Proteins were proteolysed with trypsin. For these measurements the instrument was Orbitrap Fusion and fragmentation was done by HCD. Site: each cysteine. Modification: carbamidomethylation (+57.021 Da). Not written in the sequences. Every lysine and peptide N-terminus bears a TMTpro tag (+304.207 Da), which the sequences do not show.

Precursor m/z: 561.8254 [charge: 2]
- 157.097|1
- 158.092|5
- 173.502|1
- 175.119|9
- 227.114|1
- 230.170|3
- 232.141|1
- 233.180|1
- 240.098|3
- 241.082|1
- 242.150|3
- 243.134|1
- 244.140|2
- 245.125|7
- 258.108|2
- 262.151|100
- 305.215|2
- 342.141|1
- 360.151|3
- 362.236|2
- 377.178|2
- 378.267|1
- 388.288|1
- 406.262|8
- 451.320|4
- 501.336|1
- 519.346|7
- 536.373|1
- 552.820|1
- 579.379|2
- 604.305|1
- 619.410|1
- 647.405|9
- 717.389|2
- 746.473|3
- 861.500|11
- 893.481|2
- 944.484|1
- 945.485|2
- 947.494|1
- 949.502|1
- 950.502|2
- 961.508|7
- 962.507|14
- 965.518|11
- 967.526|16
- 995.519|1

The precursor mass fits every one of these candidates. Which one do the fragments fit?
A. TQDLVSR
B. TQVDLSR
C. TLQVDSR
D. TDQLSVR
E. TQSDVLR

C, which is TLQVDSR. The number of matched b and y ions is 5 for A, 5 for B, 10 for C, 3 for D and 3 for E.

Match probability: 98%
Assigned peaks: 158.092 (y1-NH3), 175.119 (y1), 242.150 (internal-LQ), 244.140 (y2-H2O), 245.125 (y2-NH3), 262.151 (y2), 305.215 (whole tag), 360.151 (y3-NH3), 377.178 (y3), 378.267 (a1), 406.262 (b1), 501.336 (b2-H2O), 519.346 (b2), 552.820 (prec-H2O^2+), 604.305 (y5), 619.410 (a3), 647.405 (b3), 717.389 (y6), 746.473 (b4), 861.500 (b5)